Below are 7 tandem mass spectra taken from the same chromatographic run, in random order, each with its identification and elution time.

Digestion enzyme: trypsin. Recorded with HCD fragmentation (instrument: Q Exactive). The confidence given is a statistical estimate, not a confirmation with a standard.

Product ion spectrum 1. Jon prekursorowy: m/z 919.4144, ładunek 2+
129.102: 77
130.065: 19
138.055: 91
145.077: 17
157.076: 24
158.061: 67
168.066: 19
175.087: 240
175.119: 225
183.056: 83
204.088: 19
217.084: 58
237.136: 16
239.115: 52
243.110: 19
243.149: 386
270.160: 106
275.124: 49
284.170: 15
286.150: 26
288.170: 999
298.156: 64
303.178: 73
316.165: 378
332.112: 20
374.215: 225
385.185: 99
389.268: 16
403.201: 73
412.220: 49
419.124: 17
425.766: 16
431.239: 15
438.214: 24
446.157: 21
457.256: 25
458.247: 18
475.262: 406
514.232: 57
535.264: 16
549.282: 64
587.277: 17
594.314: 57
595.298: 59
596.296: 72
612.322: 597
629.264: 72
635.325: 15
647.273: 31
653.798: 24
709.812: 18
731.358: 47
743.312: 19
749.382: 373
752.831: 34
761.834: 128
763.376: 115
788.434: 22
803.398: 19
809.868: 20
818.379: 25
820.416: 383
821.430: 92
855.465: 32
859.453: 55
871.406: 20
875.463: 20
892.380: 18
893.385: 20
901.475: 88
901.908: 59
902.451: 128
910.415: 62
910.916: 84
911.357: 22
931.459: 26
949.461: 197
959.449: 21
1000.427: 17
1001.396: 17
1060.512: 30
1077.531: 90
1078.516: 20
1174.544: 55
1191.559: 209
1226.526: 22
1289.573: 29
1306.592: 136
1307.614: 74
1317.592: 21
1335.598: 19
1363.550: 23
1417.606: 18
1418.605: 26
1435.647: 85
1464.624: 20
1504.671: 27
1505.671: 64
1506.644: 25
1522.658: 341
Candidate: W[+15.9949]LSEDNQEAHHTAQR, probability 90%
Explained peaks: 175.087 a1+; 175.119 y1+; 217.084 int. SE; 239.115 int. HT; 243.110 int. NQ; 275.124 int. HH; 286.150 y2-NH3+; 288.170 a2+; 298.156 b2-H2O+; 303.178 y2+; 316.165 b2+; 374.215 y3+; 385.185 b3-H2O+; 403.201 b3+; 457.256 y4-H2O+; 475.262 y4+; 514.232 b4-H2O+; 587.277 y10-H2O++; 594.314 y5-H2O+; 595.298 y5-NH3+; 596.296 y10++; 612.322 y5+; 629.264 b5-H2O+; 647.273 b5+; 653.798 y11++; 709.812 y12-NH3++; 731.358 y6-H2O+; 743.312 b6-H2O+; 749.382 y6+; 752.831 y13-H2O++; 761.834 y13++; 803.398 y7-NH3+; 809.868 y14-NH3++; 818.379 y14++; 820.416 y7+; 910.415 precursor-H2O++; 910.916 precursor-NH3++; 931.459 y8-H2O+; 949.461 y8+; 1001.396 b8-NH3+; 1060.512 y9-NH3+; 1077.531 y9+; 1174.544 y10-NH3+; 1191.559 y10+; 1226.526 b10+; 1289.573 y11-NH3+; 1306.592 y11+; 1363.550 b11+; 1417.606 y12-H2O+; 1418.605 y12-NH3+; 1435.647 y12+; 1464.624 b12+; 1504.671 y13-H2O+; 1522.658 y13+
Recorded at 24.4 min

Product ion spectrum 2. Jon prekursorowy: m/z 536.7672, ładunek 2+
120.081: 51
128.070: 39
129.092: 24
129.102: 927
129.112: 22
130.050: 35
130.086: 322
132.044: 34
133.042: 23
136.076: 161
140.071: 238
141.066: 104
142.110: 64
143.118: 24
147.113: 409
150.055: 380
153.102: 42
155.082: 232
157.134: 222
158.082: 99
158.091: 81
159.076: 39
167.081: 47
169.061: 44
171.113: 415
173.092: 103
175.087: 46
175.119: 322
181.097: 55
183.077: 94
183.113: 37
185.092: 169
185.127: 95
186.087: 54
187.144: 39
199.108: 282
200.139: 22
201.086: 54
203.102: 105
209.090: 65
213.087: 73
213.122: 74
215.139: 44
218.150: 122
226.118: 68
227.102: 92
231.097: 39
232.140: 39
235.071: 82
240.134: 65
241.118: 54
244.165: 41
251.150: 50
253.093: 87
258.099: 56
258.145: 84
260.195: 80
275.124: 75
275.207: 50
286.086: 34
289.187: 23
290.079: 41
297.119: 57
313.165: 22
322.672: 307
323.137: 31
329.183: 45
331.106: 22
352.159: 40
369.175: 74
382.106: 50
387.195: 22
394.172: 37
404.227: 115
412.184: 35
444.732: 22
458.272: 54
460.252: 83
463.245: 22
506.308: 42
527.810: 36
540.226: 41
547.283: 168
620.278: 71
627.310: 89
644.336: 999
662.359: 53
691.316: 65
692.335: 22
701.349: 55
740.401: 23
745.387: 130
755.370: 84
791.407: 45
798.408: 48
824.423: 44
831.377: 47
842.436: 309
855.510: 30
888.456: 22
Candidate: ETPTPE[+14.0157]QTR, probability 90%
Explained peaks: 129.112 immonium R; 158.091 y1-NH3+; 175.119 y1+; 203.102 a2+; 213.087 b2-H2O+; 231.097 b2+; 322.672 y5++; 369.175 int. PE[+14.0157]Q; 387.195 y3-NH3+; 404.227 y3+; 463.245 y8-H2O++; 547.283 y4+; 627.310 y5-NH3+; 644.336 y5+; 745.387 y6+; 824.423 y7-H2O+; 842.436 y7+
Recorded at 24.7 min

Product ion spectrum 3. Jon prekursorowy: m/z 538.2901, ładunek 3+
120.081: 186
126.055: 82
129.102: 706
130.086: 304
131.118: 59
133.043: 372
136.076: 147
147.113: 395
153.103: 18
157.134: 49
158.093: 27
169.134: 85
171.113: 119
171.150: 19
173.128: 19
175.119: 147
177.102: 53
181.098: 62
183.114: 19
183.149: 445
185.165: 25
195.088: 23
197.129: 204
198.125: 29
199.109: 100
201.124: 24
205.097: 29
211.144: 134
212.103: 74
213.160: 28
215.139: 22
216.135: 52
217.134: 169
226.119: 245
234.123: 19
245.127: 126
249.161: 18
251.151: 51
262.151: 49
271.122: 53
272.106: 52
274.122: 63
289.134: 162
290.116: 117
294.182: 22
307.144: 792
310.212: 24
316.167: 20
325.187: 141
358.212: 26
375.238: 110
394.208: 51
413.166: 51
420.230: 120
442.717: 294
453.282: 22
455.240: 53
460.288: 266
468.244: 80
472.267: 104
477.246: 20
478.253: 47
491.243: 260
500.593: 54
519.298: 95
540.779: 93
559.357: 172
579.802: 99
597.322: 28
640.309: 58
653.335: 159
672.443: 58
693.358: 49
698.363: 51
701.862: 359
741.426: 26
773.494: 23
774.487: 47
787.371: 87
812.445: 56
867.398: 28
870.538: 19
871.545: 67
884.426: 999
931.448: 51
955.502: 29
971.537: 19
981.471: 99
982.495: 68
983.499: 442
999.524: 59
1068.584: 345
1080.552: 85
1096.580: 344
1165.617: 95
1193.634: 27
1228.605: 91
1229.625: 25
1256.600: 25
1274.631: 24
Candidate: LPPFARPEADVLC[+57.0215]K, probability 99%
Explained peaks: 120.081 immonium F; 129.102 y1-H2O+; 130.086 y1-NH3+; 133.043 immonium C(cam); 147.113 y1+; 183.149 a2+; 211.144 b2+; 289.134 y2-H2O+; 290.116 y2-NH3+; 307.144 y2+; 316.167 int. PFA; 413.166 int. PEAD; 420.230 y3+; 468.244 y12+++; 472.267 int. PFAR; 500.593 y13+++; 519.298 y4+; 579.802 y10++; 597.322 b11++; 653.335 y11++; 698.363 int. PFARPE; 701.862 y12++; 931.448 y8+; 1193.634 b11+
Recorded at 61.1 min

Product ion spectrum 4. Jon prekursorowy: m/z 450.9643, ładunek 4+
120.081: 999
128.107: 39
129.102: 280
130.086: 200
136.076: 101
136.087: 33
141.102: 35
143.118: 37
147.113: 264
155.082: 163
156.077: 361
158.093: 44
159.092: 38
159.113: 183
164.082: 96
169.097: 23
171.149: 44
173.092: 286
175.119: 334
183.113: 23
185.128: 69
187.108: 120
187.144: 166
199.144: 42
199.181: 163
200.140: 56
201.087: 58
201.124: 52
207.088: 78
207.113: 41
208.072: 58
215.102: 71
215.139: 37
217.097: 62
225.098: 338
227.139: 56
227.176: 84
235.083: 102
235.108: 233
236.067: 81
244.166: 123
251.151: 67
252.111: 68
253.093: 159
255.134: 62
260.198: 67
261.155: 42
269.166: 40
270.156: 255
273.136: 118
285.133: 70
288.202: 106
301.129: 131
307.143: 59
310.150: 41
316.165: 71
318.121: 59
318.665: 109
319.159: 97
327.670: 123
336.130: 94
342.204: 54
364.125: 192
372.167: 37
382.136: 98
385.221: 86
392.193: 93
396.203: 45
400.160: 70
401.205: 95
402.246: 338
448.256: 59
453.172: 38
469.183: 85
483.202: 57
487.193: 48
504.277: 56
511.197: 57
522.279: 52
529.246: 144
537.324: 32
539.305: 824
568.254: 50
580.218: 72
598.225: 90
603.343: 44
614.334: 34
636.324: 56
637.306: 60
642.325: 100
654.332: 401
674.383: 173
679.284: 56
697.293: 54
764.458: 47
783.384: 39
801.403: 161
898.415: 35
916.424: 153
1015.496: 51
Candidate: AEDHFSVVDFN[+0.9840]HNIR, probability 99%
Explained peaks: 120.081 immonium F; 158.093 y1-NH3+; 173.092 a2+; 175.119 y1+; 201.087 b2+; 270.156 y4++; 288.202 y2+; 319.159 y5-NH3++; 327.670 y5++; 364.125 int. EDH-H2O; 372.167 int. HFS; 382.136 int. EDH; 385.221 y3-NH3+; 400.160 int. DHF; 401.205 y6++; 402.246 y3+; 453.172 b4+; 487.193 int. DHFS; 522.279 y4-NH3+; 539.305 y4+; 637.306 y5-NH3+; 654.332 y5+; 801.403 y6+; 898.415 y7-H2O+; 916.424 y7+; 1015.496 y8+
Recorded at 56.4 min

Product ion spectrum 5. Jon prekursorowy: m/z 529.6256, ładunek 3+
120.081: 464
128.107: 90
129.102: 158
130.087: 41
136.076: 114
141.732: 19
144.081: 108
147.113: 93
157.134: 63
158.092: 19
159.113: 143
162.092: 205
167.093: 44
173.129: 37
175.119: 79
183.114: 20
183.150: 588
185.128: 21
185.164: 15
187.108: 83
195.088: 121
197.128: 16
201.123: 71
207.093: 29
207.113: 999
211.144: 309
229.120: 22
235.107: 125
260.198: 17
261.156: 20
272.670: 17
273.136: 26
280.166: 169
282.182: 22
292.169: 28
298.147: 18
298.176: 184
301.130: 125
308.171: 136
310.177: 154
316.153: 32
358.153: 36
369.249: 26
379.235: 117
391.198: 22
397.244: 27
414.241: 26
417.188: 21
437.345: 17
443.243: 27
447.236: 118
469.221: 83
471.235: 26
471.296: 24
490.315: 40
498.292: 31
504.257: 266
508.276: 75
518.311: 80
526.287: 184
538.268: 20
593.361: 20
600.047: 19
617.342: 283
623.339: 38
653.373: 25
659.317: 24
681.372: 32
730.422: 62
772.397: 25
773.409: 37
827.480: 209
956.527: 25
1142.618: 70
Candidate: SFPLSVEPILGHYK, probability 99%
Explained peaks: 120.081 immonium F; 129.102 y1-H2O+; 130.087 y1-NH3+; 136.076 immonium Y; 147.113 y1+; 159.113 int. SV-CO; 167.093 int. GH-CO; 173.129 int. LS-CO; 183.114 int. LS-H2O; 183.150 int. PL-CO; 187.108 int. SV; 195.088 int. GH; 201.123 int. LS; 207.113 a2+; 211.144 int. PL; 229.120 int. VE; 235.107 b2+; 273.136 int. HY-CO; 280.166 int. PLS-H2O; 298.176 int. PLS; 301.130 int. HY; 308.171 int. LGH; 310.177 y2+; 316.153 int. SVE; 358.153 int. GHY; 397.244 int. PLSV; 414.241 y7++; 447.236 y3+; 471.235 int. LGHY; 504.257 y4+; 518.311 int. PILGH; 526.287 int. PLSVE; 617.342 y5+; 623.339 int. PLSVEP; 681.372 int. PILGHY; 730.422 y6+; 827.480 y7+; 956.527 y8+; 1142.618 y10+
Recorded at 75.4 min

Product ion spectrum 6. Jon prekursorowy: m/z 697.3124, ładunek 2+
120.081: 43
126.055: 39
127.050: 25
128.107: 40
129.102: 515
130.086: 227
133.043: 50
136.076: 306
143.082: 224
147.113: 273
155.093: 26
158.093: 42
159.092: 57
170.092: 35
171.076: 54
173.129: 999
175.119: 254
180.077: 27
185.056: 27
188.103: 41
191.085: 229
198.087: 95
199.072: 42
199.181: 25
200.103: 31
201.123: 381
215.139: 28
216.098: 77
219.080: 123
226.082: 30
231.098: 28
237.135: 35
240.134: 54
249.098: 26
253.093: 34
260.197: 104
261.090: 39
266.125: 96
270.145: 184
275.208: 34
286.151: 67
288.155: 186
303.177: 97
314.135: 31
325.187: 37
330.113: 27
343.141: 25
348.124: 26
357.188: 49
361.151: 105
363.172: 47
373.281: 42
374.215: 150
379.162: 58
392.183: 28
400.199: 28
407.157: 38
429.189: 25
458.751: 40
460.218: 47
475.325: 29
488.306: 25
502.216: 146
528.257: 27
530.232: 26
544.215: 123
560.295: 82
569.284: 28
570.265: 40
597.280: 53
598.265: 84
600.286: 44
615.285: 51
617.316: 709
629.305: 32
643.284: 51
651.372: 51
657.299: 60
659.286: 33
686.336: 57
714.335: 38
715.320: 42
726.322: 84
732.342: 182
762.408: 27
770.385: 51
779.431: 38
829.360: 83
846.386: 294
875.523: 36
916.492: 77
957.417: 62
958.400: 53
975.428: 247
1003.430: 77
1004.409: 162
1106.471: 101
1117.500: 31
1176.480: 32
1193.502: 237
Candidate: SLSMENN[+0.9840]GWAQR, probability 99%
Explained peaks: 158.093 y1-NH3+; 159.092 immonium W; 173.129 a2+; 175.119 y1+; 191.085 int. SM-CO; 200.103 int. AQ; 201.123 b2+; 219.080 int. SM; 261.090 int. ME; 270.145 b3-H2O+; 286.151 y2-NH3+; 288.155 b3+; 303.177 y2+; 330.113 int. SME-H2O; 348.124 int. SME; 357.188 y3-NH3+; 374.215 y3+; 530.232 b5-H2O+; 560.295 y4+; 600.286 y5-NH3+; 617.316 y5+; 715.320 y6-NH3+; 732.342 y6+; 829.360 y7-NH3+; 846.386 y7+; 957.417 y8-H2O+; 958.400 y8-NH3+; 975.428 y8+; 1106.471 y9+; 1176.480 y10-NH3+; 1193.502 y10+
Recorded at 50.2 min

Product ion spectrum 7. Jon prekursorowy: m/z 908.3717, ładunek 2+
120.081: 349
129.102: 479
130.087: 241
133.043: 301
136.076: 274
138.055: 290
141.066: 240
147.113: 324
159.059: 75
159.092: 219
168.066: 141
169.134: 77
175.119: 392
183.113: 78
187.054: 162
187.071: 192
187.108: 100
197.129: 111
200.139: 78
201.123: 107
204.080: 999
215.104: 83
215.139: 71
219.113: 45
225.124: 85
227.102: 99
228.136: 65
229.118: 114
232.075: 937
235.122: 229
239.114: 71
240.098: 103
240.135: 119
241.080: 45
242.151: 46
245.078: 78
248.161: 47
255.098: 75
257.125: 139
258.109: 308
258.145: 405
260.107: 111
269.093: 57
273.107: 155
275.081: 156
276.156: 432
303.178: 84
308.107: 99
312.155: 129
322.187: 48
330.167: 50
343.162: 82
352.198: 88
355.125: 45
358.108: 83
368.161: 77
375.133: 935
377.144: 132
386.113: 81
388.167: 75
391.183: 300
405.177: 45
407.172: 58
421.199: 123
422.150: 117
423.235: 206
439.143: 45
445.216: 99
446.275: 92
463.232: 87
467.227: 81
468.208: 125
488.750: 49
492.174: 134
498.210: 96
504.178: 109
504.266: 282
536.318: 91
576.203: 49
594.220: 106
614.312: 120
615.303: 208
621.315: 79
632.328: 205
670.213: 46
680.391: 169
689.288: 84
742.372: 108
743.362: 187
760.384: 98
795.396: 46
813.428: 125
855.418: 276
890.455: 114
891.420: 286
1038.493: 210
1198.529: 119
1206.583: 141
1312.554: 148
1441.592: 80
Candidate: C[+57.0215]AE[+14.0157]ENC[+57.0215]FMQQLDEK, probability 90%
Explained peaks: 120.081 immonium F; 129.102 y1-H2O+; 130.087 y1-NH3+; 133.043 a1+; 147.113 y1+; 187.108 int. AE[+14.0157]-CO; 201.123 int. LD-CO; 204.080 a2+; 215.104 int. AE[+14.0157]; 229.118 int. LD; 232.075 b2+; 242.151 int. QL; 245.078 int. DE; 255.098 int. E[+14.0157]E-H2O; 257.125 int. QQ; 258.145 y2-H2O+; 260.107 int. MQ; 273.107 int. E[+14.0157]E; 275.081 int. NC[+57.0215]; 276.156 y2+; 308.107 int. C[+57.0215]F; 375.133 b3+; 388.167 int. MQQ; 391.183 y3+; 407.172 int. FMQ; 422.150 int. NC[+57.0215]F; 504.178 b4+; 504.266 y4+; 614.312 y5-H2O+; 615.303 y5-NH3+; 632.328 y5+; 742.372 y6-H2O+; 743.362 y6-NH3+; 760.384 y6+; 891.420 y7+; 1038.493 y8+; 1198.529 y9+; 1312.554 y10+
Recorded at 62.6 min